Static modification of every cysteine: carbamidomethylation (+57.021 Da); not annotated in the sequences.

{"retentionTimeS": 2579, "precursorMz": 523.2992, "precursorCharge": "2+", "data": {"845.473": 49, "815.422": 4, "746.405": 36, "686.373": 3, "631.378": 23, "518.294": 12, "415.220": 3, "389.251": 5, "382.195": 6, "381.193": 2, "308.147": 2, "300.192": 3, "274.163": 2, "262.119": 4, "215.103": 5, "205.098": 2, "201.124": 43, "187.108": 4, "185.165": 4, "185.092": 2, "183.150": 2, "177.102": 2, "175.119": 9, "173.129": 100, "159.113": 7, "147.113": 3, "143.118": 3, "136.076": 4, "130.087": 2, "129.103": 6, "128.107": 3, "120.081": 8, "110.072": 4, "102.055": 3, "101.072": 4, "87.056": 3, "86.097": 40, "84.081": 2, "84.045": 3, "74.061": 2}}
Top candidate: SIVDIETLR (99%)
Modifications: none
Elemental formula: C45H80N12O16
Calculated mass: 1044.5815 Da
Matched intensity: 80%
Cleavages seen: 6 of 8
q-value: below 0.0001
Species: Photorhabdus laumondii
Precursor neutral mass: 1044.584 Da
Stretches of unproven order: S1-I2, T7-L8
Matched peaks: [(175.119, "y1"), (389.251, "y3"), (518.294, "y4"), (631.378, "y5"), (746.405, "y6"), (845.473, "y7"), (201.124, "b2"), (300.192, "b3"), (415.220, "b4"), (173.129, "a2"), (187.108, "internal VD-CO"), (215.103, "internal VD"), (74.061, "imm(T)"), (84.045, "imm(E-H2O)"), (86.097, "imm(L/I)"), (102.055, "imm(E)")]

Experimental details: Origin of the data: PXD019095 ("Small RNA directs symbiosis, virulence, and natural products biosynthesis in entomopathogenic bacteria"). The origin of the sample is Photorhabdus laumondii. Protein cleavage by trypsin. The experiment used Q Exactive as its mass spectrometer.